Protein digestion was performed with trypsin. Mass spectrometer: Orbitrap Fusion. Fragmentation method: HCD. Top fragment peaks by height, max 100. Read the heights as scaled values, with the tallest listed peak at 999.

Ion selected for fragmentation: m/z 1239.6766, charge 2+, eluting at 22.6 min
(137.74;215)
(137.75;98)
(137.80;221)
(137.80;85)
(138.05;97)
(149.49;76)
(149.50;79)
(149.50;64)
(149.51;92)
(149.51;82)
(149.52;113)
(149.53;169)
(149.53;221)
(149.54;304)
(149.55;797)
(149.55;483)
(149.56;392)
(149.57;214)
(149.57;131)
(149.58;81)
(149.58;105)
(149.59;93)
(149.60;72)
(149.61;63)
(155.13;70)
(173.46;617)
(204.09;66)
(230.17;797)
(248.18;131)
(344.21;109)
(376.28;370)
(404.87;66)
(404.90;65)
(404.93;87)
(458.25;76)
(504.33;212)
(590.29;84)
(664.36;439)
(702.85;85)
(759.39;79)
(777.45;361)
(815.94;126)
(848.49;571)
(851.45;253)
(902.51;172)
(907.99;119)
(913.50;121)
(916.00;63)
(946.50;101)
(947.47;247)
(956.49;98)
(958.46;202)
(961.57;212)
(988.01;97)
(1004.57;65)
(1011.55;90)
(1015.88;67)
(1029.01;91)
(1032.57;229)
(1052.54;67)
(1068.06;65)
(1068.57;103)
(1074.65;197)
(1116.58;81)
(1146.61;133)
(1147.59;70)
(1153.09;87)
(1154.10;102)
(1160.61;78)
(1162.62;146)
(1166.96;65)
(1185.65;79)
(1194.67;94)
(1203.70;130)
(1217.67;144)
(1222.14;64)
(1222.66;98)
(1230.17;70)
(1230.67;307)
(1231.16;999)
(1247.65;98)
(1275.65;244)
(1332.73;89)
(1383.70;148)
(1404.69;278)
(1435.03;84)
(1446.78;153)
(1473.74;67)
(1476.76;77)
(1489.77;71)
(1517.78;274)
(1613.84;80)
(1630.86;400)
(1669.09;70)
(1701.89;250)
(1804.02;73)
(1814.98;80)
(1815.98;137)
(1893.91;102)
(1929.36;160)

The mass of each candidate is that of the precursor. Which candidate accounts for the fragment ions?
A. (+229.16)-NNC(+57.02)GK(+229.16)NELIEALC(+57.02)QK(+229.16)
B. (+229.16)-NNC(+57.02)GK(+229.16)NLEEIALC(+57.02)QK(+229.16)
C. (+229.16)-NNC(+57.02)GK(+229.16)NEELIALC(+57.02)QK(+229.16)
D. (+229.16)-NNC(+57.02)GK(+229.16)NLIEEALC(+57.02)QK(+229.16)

The answer is C.

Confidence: 0.99
Identified fragments:
230.17	whole tag
344.21	b1+
376.28	y1+
458.25	b2+
504.33	y2+
590.29	a3+
664.36	y3+
702.85	b8++
759.39	b9++
777.45	y4+
815.94	b10++
848.49	y5+
851.45	b11++
907.99	b12++
961.57	y6+
988.01	b13++
1004.57	a5+
1032.57	b5+
1068.06	y14++
1074.65	y7+
1146.61	b6+
1203.70	y8+
1230.67	precursor-H2O++
1231.16	precursor-NH3++
1247.65	a7+
1275.65	b7+
1332.73	y9+
1404.69	b8+
1446.78	y10+
1489.77	a9+
1517.78	b9+
1613.84	b10-NH3+
1630.86	b10+
1701.89	b11+
1804.02	y11+
1814.98	b12+
1815.98	b12+ M+1